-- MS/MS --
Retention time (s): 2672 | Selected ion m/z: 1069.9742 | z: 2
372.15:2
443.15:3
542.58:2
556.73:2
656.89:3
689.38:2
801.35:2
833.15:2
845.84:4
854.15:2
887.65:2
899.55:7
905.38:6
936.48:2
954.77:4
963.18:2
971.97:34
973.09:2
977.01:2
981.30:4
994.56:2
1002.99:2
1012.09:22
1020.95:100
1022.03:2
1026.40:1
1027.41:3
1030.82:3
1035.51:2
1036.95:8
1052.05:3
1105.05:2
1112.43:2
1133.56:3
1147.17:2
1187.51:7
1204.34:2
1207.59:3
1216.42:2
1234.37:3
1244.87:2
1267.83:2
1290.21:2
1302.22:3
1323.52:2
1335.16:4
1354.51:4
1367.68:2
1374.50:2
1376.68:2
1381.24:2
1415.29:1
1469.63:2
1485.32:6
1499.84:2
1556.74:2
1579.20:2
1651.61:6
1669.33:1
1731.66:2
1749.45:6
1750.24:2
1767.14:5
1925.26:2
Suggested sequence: IVETINS[Phospho]DS[Phospho]DSEFGIPKK, fairly high
Mods: phosphorylation on S7 and phosphorylation on S9
Precursor mass error: +5.5 ppm
Matched intensity: 43%
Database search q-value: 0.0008
From protein: DNA topoisomerase 2-beta (Top2b, Q64511)
Location: 1503-1520
Residues the ladder does not order: I1-E3, I5-N6, S7-D8, S9-D10, S11-E12, F13-I15, P16-K18
Peak identities:
1020.95,precursor-H3PO4 2+
899.55,y15 2+
1187.51,y10
1749.45,b15-H2O
905.38,y8
1234.37,b10
443.15,b4
1204.34,y11-H3PO4
689.38,y6
1469.63,y12
801.35,y7-NH3
372.15,y3

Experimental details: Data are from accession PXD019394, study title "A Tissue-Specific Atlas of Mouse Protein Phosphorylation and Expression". The biological source of the sample is Mus musculus. Sample details: run type: fraction series; material: testis; extract: phosphopeptides, SCX-IMAC enrichment; fraction: 5. Protease: trypsin. Fragment spectra were generated by CID and measured on LTQ Orbitrap. Fragments were measured at unit resolution, so match them within 0.5 m/z.